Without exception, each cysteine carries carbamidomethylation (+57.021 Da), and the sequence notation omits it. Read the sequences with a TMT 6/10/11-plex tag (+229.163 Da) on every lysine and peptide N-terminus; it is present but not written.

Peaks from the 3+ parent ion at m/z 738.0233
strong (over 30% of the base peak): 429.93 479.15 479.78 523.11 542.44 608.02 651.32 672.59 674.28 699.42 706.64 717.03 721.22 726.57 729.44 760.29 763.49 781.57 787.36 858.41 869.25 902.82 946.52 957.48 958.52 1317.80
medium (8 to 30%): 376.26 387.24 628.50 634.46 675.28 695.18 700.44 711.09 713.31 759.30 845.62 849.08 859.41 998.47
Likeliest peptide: ASN(deam)AGGVAVSGLEMSQNSM(ox)R
Estimated probability: 0.80
Other candidates: nothing close
Neutral mass: 2211.048 Da
Peak annotations:
672.59  b13++
608.02  b12++
523.11  y4
957.48  b9
542.44  b11-H2O++
958.52  b9 isotope
902.82  b17++
787.36  b7
651.32  y5
869.25  y7
858.41  b8
781.57  b15++
859.41  b8 isotope
998.47  y8
759.30  a7
628.50  y11++
845.62  b16++
713.31  y13++

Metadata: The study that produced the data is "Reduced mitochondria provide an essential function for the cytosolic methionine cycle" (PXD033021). Species sampled: Paratrimastix pyriformis. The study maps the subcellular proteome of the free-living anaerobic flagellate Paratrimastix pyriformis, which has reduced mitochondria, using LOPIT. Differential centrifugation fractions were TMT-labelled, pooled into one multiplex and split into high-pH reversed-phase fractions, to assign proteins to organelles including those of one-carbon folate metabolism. Sample conditions: material: cells; tmt channels: differential centrifugation subcellular fractions (LOPIT). Enzyme: trypsin. Data were collected with CID fragmentation on Orbitrap Fusion. Fragment masses are of low resolution, good to about 0.5 m/z.